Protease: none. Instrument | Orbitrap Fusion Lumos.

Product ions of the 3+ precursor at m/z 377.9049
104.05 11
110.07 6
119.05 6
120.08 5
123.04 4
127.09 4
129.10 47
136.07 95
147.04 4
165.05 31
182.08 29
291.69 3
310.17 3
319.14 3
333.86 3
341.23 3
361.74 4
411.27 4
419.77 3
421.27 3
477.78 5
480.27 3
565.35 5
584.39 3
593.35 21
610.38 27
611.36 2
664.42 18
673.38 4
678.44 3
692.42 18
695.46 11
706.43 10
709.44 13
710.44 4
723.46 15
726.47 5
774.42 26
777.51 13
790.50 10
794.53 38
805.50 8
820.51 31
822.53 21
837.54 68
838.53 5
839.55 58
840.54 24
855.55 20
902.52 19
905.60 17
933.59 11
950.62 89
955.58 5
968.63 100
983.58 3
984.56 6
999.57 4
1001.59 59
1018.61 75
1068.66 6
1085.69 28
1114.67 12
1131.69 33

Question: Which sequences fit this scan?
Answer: {"IPRSRLVKY": "99%"}

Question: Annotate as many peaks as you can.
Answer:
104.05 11 none
110.07 6 none
119.05 6 none
120.08 5 none
123.04 4 none
127.09 4 none
129.10 47 none
136.07 95 Imm-Y
147.04 4 none
165.05 31 none
182.08 29 y1
291.69 3 none
310.17 3 y2
319.14 3 none
333.86 3 none
341.23 3 none
361.74 4 none
411.27 4 none
419.77 3 none
421.27 3 none
477.78 5 none
480.27 3 none
565.35 5 none
584.39 3 none
593.35 21 b5-NH3
610.38 27 b5
611.36 2 none
664.42 18 none
673.38 4 none
678.44 3 none
692.42 18 none
695.46 11 a6
706.43 10 b6-NH3
709.44 13 internal PRSRLV
710.44 4 none
723.46 15 b6
726.47 5 none
774.42 26 none
777.51 13 none
790.50 10 none
794.53 38 a7
805.50 8 b7-NH3
820.51 31 none
822.53 21 b7
837.54 68 none
838.53 5 none
839.55 58 none
840.54 24 none
855.55 20 none
902.52 19 none
905.60 17 none
933.59 11 b8-NH3
950.62 89 b8
955.58 5 none
968.63 100 none
983.58 3 none
984.56 6 none
999.57 4 none
1001.59 59 y8-NH3
1018.61 75 y8
1068.66 6 none
1085.69 28 none
1114.67 12 none
1131.69 33 prec

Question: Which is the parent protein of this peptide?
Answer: Neuroepithelial cell-transforming gene 1 protein (NET1, Q7Z628, Homo sapiens), residues 310 to 318; number of other genes with the same peptide: 1.

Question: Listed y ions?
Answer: y1, y2 and y8.